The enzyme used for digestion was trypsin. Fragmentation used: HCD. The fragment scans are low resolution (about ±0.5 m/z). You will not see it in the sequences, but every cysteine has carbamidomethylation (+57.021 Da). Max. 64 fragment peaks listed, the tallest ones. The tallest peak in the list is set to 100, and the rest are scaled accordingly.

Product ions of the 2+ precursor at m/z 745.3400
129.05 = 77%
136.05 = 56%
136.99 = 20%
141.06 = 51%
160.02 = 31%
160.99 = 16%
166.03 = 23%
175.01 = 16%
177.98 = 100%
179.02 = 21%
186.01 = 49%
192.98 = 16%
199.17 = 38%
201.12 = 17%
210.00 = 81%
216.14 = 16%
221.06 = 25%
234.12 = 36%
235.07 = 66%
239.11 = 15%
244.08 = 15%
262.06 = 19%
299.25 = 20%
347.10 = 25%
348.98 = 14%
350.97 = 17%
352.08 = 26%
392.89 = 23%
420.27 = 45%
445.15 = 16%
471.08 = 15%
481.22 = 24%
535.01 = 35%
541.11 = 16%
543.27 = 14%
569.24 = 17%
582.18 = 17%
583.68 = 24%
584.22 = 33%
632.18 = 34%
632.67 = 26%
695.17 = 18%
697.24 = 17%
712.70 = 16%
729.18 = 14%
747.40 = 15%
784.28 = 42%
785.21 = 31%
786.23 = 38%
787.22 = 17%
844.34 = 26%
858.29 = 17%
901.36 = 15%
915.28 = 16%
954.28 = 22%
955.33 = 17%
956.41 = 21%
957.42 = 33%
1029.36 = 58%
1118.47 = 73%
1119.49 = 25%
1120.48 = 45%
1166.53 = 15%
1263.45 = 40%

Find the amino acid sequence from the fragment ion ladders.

Precursor m/z 745.3400, charge 2+, neutral mass 1488.665 Da.

y series read C-terminus first; origin at water plus a proton (19.018):
y2 235.07: +216.05 = a mass that would fit D + T, or E + S
y4 420.27: +185.20 = a mass that would fit A + N, or G + K/Q
y5 535.01: +114.74 = D
y6 695.17: +160.16 = C(+57.02)
y7 858.29: +163.12 = Y
y8 915.28: +56.99 = G
y9 1029.36: +114.08 = N
y10 1166.53: +137.17 = H
y11 1263.45: +96.92 = P
The gap from the last y ion to the whole peptide (MH+) is 226.22, which corresponds to a mass that would fit E + P, or L/I + L/I

The steps fix (226.22 Da)PHNGYCD(185.20 Da)(216.05 Da), where a mass stands for residues that they leave open.

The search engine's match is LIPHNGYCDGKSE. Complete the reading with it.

Gap 226.22 -> LI (226.168)
Gap 185.20 -> GK (185.116)
Gap 216.05 -> SE (216.075)
Calculated mass 1488.667 Da; observed 1488.665 Da.

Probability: 0.99
Ion assignments: 136.05: immonium Y | 199.17: a2 | 235.07: y2 | 420.27: y4 | 535.01: y5 | 584.22: y10^2 | 632.18: b6 or y11^2 | 695.17: y6 | 858.29: y7 | 915.28: y8 | 1029.36: y9 | 1166.53: y10 | 1263.45: y11